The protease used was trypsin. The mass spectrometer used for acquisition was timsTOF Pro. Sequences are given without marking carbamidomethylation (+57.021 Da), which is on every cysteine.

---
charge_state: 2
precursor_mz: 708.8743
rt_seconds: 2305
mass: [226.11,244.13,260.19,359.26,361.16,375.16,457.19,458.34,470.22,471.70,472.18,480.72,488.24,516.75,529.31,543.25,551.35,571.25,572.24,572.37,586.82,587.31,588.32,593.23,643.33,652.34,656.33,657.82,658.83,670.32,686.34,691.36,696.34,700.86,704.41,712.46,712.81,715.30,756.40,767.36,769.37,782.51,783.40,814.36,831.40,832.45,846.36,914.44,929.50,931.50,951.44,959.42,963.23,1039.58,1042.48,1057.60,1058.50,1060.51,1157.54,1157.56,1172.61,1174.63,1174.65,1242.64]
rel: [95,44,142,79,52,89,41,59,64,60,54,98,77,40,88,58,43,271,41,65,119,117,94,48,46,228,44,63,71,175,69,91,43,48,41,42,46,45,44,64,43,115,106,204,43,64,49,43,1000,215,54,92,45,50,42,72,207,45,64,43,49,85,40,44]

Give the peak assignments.
260.19 y(2), 359.26 y(3), 470.22 internal DKPE, 471.70 b(8)-NH3²⁺, 472.18 internal PEMN, 488.24 b(4), 529.31 y(9)²⁺, 571.25 internal PEMNV, 572.37 y(5), 586.82 y(10)²⁺, 643.33 y(11)-H2O²⁺, 652.34 y(11)²⁺, 670.32 internal PEMNVV, 696.34 b(6)-H2O, 832.45 y(7), 929.50 y(8), 959.42 b(8), 1039.58 y(9)-H2O, 1057.60 y(9), 1058.50 b(9), 1157.56 b(10), 1172.61 y(10)

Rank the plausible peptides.
#1 LMDKPEMNVVLK, 0.99

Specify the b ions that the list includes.
b4, b8, b9 and b10.